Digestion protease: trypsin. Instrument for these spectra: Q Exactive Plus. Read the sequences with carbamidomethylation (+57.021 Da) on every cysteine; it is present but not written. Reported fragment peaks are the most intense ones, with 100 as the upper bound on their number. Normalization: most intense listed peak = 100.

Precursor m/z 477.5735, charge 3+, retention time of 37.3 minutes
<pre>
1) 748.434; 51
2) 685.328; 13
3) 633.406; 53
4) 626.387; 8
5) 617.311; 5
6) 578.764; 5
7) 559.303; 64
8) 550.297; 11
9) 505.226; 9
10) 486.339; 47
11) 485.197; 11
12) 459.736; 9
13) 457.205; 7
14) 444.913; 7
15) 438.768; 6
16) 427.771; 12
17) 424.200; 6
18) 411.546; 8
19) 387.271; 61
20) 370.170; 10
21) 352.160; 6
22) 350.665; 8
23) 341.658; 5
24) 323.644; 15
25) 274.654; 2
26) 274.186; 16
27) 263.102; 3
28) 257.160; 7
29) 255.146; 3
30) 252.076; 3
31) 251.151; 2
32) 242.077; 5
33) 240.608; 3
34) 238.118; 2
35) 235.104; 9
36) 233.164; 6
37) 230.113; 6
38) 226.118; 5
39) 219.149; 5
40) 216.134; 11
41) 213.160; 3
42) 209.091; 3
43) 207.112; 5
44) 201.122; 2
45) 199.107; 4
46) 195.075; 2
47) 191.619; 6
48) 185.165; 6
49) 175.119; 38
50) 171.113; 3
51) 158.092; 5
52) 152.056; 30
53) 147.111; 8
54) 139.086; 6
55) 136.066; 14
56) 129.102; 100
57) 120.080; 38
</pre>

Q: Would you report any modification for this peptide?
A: Yes, modified as follows: phosphorylation on S4.

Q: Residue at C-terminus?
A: R, arginine.

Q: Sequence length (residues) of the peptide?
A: 12 amino acid residues.

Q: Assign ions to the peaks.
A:
y10-98(2+)	559.303
y3	387.271
y5	633.406
y6	748.434
y4	486.339
F immonium	120.080
y1	175.119
y2	274.186
b2	216.134
b7-98(2+)	350.665
precursor-98(3+)	444.913
b5-98	457.205
y2-17	257.160
y7(2+)	438.768
internal VI-28	185.165
b8-98(2+)	424.200
y1-17	158.092
b2-17	199.107
b3-18	255.146
internal DF	263.102
internal VI	213.160

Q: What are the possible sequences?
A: SKGS[Phospho]DKDFVIVR [99%]

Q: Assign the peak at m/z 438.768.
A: The annotation at m/z 438.768 is y7(2+), which stands for the last 7 residues (KDFVIVR), charge 2+.